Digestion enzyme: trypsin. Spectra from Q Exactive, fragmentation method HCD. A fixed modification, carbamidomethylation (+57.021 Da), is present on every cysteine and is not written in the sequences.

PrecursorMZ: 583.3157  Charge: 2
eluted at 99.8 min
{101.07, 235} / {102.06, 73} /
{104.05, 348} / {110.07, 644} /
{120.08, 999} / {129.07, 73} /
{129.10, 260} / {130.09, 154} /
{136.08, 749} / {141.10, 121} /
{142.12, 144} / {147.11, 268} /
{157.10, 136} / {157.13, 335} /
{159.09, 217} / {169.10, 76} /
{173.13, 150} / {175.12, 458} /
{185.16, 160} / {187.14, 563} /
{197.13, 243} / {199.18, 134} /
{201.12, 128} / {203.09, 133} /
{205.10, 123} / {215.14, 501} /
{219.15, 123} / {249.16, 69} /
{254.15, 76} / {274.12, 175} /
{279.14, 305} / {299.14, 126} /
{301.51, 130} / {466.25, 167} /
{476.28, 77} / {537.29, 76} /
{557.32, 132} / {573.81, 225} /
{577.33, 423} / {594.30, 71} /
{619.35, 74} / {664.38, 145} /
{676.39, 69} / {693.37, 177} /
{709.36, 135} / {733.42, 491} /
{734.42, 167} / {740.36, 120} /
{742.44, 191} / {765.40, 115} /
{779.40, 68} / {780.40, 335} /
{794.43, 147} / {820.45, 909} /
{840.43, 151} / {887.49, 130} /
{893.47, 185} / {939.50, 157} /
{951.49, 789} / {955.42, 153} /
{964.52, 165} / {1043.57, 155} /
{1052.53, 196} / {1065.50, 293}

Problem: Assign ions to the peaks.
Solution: 175.12 y1+ +R, 476.28 y4+ +TSL, 577.33 y5+ +T, 676.39 y6+ +V, 733.42 y7+ +G, 820.45 y8+ +S, 951.49 y9+ +M, 1052.53 y10+ +T, 215.14 b2+ +LT, 197.13 b2-H2O+, 187.14 a2+, 104.05 immonium M

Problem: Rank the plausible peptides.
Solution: LTMSGVTTSLR
Estimated probability: 99%

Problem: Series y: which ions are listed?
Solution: y1, y4, y5, y6, y7, y8, y9 and y10.

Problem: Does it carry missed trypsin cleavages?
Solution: The peptide contains none.